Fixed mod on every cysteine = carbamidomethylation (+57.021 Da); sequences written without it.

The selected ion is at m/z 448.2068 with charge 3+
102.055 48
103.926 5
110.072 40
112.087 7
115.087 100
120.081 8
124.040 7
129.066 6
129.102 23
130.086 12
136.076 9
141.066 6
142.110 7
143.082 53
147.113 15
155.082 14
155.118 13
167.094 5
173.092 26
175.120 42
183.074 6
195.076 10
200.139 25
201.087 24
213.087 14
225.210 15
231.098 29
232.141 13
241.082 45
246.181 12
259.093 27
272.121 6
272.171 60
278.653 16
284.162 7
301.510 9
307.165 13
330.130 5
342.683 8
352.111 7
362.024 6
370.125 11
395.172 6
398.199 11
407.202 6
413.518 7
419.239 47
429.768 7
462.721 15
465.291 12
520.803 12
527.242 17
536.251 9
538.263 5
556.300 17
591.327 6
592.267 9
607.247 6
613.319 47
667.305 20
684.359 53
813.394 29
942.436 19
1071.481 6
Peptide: AAEEEEAGHFPR
Confidence: high, 99%
Mods: none
Chemical formula: C57H83N17O21
Share of listed intensity explained: 71%
Cleavages seen: 10 of 11
Precursor neutral mass: 1341.599 Da
Stretches of unproven order: none
Annotated peaks:
imm E: 102.06
imm H: 110.07
imm R-NH3: 112.09
a2: 115.09
imm F: 120.08
internal-AG: 129.07
b2: 143.08
internal-AE-CO: 173.09
y1: 175.12
internal-AE: 201.09
internal-EE-CO: 231.10
internal-EE-H2O: 241.08
internal-EE: 259.09
b3: 272.12
y2: 272.17
y4^2+: 278.65
y5^2+: 307.17
internal-AEE: 330.13
y6^2+: 342.68
y7-H2O^2+: 398.20
y7^2+: 407.20
y3: 419.24
y8-H2O^2+: 462.72
y9-H2O^2+: 527.24
y9^2+: 536.25
y4: 556.30
y5: 613.32
y6: 684.36
y7: 813.39
y8: 942.44
y9: 1071.48

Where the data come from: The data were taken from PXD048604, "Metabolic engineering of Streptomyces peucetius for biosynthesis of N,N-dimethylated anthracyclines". The sample was prepared from Streptomyces peucetius subsp. caesius. Digested with trypsin. Acquired on Q Exactive HF with HCD.